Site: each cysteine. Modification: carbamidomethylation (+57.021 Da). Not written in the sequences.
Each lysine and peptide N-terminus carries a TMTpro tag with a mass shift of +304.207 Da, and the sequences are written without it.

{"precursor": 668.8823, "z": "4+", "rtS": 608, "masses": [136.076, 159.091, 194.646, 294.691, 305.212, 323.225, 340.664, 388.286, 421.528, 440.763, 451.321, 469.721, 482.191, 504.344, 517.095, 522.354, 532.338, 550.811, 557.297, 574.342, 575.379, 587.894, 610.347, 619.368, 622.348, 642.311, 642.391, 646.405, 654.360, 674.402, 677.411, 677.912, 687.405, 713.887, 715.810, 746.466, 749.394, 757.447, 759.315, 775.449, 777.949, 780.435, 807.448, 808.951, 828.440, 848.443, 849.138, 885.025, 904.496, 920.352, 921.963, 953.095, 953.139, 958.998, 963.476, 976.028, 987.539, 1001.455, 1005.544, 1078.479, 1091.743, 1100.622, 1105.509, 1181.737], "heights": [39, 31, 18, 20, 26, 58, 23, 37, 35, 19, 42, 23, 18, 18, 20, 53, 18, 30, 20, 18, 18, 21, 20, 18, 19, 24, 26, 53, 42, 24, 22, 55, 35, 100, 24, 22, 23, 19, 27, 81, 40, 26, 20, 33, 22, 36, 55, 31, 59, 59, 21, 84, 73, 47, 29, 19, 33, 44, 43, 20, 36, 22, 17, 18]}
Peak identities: 305.212 whole tag | 451.321 y1 | 504.344 y2-H2O | 522.354 y2 | 575.379 internal-AAK | 642.391 y6^2 | 646.405 b3 | 677.912 y7^2 | 757.447 b4-H2O | 775.449 b4 | 777.949 y9^2 | 780.435 y4 | 885.025 y11^2 | 904.496 b5 | 987.539 b6-H2O | 1005.544 b6 | 1100.622 b7-H2O
Proposed peptides:
1. IEVEETIEAAKAEEAK (confidence 0.99)
Calculated monoisotopic mass: 2671.5102 Da | Precursor error: -3.8 ppm | Bonds covered: 10 of 15 | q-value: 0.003 | Taxon: Homo sapiens | Precursor neutral mass: 2671.500 Da | Specificity: one end was not made by the enzyme

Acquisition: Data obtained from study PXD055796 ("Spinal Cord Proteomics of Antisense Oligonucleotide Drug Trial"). The sample originates from Homo sapiens. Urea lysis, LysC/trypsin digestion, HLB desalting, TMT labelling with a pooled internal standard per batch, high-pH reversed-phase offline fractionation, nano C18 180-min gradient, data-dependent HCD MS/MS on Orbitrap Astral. Sample details: run type: fraction series; material: spinal cord tissue; extract: high-pH reversed-phase peptide fraction; fraction: 60. The digest was prepared with trypsin. Spectra from Orbitrap Astral, fragmentation method HCD.